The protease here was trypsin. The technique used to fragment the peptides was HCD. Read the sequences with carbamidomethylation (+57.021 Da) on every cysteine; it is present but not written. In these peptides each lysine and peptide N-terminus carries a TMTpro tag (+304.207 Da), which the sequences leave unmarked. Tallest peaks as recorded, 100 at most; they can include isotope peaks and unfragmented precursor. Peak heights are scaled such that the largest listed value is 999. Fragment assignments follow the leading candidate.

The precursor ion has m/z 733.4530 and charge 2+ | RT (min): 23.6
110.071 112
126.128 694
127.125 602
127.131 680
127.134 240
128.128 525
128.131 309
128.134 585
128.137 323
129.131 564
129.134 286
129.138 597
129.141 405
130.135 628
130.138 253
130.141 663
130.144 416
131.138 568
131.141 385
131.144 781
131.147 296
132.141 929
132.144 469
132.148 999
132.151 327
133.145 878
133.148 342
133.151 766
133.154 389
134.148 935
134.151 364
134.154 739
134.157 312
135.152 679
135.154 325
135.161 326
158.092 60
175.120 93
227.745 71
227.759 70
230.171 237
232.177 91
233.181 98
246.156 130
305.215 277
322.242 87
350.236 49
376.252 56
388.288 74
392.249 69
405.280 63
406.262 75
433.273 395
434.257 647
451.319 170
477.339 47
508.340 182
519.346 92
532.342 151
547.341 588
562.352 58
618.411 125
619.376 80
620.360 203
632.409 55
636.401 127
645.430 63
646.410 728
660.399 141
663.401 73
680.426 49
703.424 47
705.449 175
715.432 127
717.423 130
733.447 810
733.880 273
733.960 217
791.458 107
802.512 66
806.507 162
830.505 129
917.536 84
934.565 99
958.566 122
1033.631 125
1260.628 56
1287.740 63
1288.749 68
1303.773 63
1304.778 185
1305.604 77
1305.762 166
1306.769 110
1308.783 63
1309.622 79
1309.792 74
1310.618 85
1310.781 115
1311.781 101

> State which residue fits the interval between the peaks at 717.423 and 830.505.
Observed 113.082, residue mass 113.084, matched to leucine or isoleucine (L/I).

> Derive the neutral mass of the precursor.
1464.891 Da, where the mass equals 2 times (m/z − 1.00728).

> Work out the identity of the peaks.
* 451.319 = y1
* 508.340 = y2
* 636.401 = y3
* 806.507 = y5
* 934.565 = y6
* 1033.631 = y7
* 433.273 = b1
* 532.342 = b2
* 660.399 = b3
* 717.423 = b4
* 830.505 = b5
* 958.566 = b6
* 619.376 = y3-NH3
* 917.536 = y6-NH3
* 405.280 = a1
* 632.409 = a3
* 802.512 = a5
* 305.215 = tag ion
* 126.128 = tag reporter
* 127.125 = tag reporter
* 127.131 = tag reporter
* 127.134 = tag reporter
* 128.128 = tag reporter
* 128.131 = tag reporter
* 128.134 = tag reporter
* 128.137 = tag reporter
* 129.131 = tag reporter
* 129.134 = tag reporter
* 129.138 = tag reporter
* 129.141 = tag reporter
* 130.135 = tag reporter
* 130.138 = tag reporter
* 130.141 = tag reporter
* 130.144 = tag reporter
* 131.138 = tag reporter
* 131.141 = tag reporter
* 131.144 = tag reporter
* 131.147 = tag reporter
* 132.141 = tag reporter
* 132.144 = tag reporter
* 132.148 = tag reporter
* 132.151 = tag reporter
* 133.145 = tag reporter
* 133.148 = tag reporter
* 133.151 = tag reporter
* 133.154 = tag reporter
* 134.148 = tag reporter
* 134.151 = tag reporter
* 134.154 = tag reporter
* 134.157 = tag reporter
* 135.152 = tag reporter
* 135.154 = tag reporter
* 135.161 = tag reporter

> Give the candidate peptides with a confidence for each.
* QVQGLQGK - high

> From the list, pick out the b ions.
b1, b2, b3, b4, b5 and b6.